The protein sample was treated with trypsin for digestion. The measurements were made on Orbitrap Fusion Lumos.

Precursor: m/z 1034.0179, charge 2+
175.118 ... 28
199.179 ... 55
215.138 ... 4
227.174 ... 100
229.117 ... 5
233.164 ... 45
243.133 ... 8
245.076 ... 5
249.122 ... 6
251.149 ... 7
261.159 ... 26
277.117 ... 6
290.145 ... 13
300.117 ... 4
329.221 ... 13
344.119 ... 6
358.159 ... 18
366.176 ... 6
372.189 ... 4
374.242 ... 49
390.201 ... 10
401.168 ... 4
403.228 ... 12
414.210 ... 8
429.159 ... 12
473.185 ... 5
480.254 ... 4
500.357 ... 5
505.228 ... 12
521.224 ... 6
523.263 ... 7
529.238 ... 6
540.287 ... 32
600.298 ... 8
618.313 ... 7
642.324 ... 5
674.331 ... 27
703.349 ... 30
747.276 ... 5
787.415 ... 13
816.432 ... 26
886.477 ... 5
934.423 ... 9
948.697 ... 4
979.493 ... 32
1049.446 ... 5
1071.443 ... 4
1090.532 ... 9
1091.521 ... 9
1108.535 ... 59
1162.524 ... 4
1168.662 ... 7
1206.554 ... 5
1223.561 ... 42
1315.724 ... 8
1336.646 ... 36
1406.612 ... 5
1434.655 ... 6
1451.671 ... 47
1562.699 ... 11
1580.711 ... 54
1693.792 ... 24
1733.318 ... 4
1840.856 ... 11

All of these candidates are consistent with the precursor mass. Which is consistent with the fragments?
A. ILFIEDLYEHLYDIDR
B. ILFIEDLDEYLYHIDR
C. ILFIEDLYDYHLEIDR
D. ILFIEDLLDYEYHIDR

B, which is ILFIEDLDEYLYHIDR. Matched b and y ions by option: 11 for A, 16 for B, 11 for C and 13 for D.

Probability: 99%
Fragment assignments: 175.118 is y1, 199.179 is a2, 215.138 is int. IE-28, 227.174 is b2, 229.117 is int. DL, 233.164 is int. LF-28, 243.133 is int. IE, 245.076 is int. ED, 251.149 is int. HI, 261.159 is int. LF, 290.145 is y2, 358.159 is int. IED, 366.176 is int. HID, 372.189 is int. FIE-18, 374.242 is b3, 390.201 is int. FIE, 403.228 is y3, 414.210 is int. LYH, 473.185 is int. EDLD, 505.228 is int. FIED, 521.224 is int. LDEY, 523.263 is y4-17, 529.238 is int. YHID, 540.287 is y4, 703.349 is y5, 816.432 is y6, 979.493 is y7, 1090.532 is y8-18, 1108.535 is y8, 1223.561 is y9, 1336.646 is y10, 1434.655 is y11-17, 1451.671 is y11, 1562.699 is y12-18, 1580.711 is y12, 1693.792 is y13, 1840.856 is y14